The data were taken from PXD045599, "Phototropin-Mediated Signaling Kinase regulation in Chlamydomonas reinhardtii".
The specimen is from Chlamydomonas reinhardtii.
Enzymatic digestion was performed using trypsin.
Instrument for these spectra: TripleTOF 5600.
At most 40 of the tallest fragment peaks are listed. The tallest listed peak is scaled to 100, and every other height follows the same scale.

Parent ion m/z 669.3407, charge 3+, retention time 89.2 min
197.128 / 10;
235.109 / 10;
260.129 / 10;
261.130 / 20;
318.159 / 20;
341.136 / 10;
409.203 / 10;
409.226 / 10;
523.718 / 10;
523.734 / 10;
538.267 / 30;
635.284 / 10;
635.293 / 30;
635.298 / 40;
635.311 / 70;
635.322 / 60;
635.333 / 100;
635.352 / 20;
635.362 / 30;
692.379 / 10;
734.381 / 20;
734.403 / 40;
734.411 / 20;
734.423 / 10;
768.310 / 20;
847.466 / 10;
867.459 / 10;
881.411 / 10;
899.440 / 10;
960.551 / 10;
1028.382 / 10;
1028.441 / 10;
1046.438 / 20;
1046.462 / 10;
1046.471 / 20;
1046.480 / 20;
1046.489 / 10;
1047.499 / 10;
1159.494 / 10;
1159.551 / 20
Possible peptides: {"TGTDPQDALM(+15.99)LLVPEAYR": "probable, 90%"}
PTMs: oxidation on M10
Chemical formula: C87H140N22O30S
Share of listed intensity explained: 32%
Bonds covered: 7 of 17
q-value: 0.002
Species: Chlamydomonas reinhardtii
Measured neutral mass: 2005.000 Da
Peak labels:
m/z 260.13: b3
m/z 318.16: y5 2+
m/z 409.23: y3
m/z 538.27: y4
m/z 635.31: y5
m/z 734.38: y6
m/z 768.31: b8-H2O
m/z 847.47: y7
m/z 881.41: b9-H2O
m/z 960.55: y8
m/z 1028.44: b10-H2O
m/z 1046.44: b10
m/z 1159.55: b11